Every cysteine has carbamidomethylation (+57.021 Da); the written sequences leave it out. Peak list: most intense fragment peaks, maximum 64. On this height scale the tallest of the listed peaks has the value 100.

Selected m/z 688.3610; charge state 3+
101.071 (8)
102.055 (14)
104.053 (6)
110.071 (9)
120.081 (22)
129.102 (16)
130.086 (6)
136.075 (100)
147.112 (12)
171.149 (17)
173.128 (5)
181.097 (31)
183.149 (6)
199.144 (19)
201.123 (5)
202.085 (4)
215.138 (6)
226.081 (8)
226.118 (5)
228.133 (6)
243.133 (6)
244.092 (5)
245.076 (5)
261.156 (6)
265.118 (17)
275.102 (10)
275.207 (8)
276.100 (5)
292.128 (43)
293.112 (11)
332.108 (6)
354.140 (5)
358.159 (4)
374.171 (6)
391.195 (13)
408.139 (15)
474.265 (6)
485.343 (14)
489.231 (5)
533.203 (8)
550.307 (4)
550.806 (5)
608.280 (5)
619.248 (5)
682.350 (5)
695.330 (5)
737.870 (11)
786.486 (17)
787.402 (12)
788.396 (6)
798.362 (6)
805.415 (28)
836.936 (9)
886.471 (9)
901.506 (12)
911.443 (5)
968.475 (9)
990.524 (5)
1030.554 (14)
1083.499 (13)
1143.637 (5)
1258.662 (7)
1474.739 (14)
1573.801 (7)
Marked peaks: 147.112 = y1 +K | 275.207 = y2 +K | 485.343 = y4 +PI | 786.486 = y7 +GPF | 901.506 = y8 +D | 1030.554 = y9 +E | 1143.637 = y10 +L | 1258.662 = y11 +D | 1474.739 = y13 +SE | 737.870 = y13(2+) | 1573.801 = y14 +V | 787.402 = y14(2+) | 836.936 = y15(2+) +V | 886.471 = y16(2+) +V | 292.128 = b2 +YQ | 391.195 = b3 +V | 805.415 = b7 | 129.102 = y1-18 | 130.086 = y1-17 | 275.102 = b2-17 | 374.171 = b3-17 | 682.350 = prec-18(3+) | 171.149 = internal-VV-28 | 199.144 = internal-VV | 215.138 = internal-LE-28 | 228.133 = internal-QV | 243.133 = internal-LE | 245.076 = internal-ED | 332.108 = internal-SED | 358.159 = internal-EDL | 101.071 = immonium Q | 102.055 = immonium E | 120.081 = immonium F | 136.075 = immonium Y
Suggested sequence: YQVVVSEDLEDGPFPIKK
Conf.: confident
PTMs: none
Elemental formula: C95H147N21O30
Calculated mass: 2062.0623 Da
Precursor error: -0.5 ppm
Explained intensity: 68%
Source protein: Hemicentin-2-like (LOC116303020, A0A6P8IN86)
Position in protein: 611-628
Residues whose order the peaks leave open: Y1-Q2, S6-E7, G12-F14, P15-I16

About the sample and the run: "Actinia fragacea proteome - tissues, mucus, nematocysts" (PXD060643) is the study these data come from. The sample was obtained from Actinia fragacea. Recorded for this sample: extract: SDT buffer protein extract, trypsin digest. Digestion enzyme: trypsin. The measurements were made on Q Exactive HF.